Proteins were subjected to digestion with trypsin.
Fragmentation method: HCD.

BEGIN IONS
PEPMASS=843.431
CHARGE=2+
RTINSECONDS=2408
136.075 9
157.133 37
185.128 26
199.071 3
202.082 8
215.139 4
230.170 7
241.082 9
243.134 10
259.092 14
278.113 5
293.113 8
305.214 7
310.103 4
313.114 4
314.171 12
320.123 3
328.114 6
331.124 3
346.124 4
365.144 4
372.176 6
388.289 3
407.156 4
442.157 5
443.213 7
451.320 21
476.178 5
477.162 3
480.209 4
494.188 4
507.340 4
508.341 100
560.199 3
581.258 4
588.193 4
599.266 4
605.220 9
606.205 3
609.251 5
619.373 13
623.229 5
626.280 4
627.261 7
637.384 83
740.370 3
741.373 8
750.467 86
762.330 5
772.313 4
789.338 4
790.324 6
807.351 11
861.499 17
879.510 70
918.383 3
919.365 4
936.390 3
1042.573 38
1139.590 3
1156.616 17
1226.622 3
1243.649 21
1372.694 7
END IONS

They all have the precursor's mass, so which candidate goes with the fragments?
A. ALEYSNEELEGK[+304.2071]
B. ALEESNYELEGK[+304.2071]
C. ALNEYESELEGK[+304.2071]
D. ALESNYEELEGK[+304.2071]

The peptide is ALEESNYELEGK[+304.2071] (B). Matched b and y ions: 10 for A, 14 for B, 8 for C and 10 for D.

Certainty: 99%
Peak assignments:
508.341 → y2
750.467 → y4
637.384 → y3
879.510 → y5
1042.573 → y6
157.133 → a2
185.128 → b2
451.320 → y1
1243.649 → y8
861.499 → y5-H2O
1156.616 → y7
259.092 → int EE
619.373 → y3-H2O
314.171 → b3
807.351 → b7
243.134 → int LE
136.075 → imm Y
241.082 → int EE-H2O
202.082 → int SN
293.113 → int YE
1372.694 → y9
627.261 → b6-NH3
443.213 → b4
305.214 → intact tag
328.114 → int EES-H2O
372.176 → int LEE
790.324 → b7-NH3
278.113 → int NY
346.124 → int EES
494.188 → int ESNY
365.144 → int SNY
919.365 → b8-NH3
313.114 → int ESN-H2O
407.156 → int NYE
789.338 → b7-H2O
626.280 → b6-H2O
215.139 → int LE-CO
936.390 → b8
331.124 → int ESN
1139.590 → y7-NH3
1226.622 → y8-NH3
918.383 → b8-H2O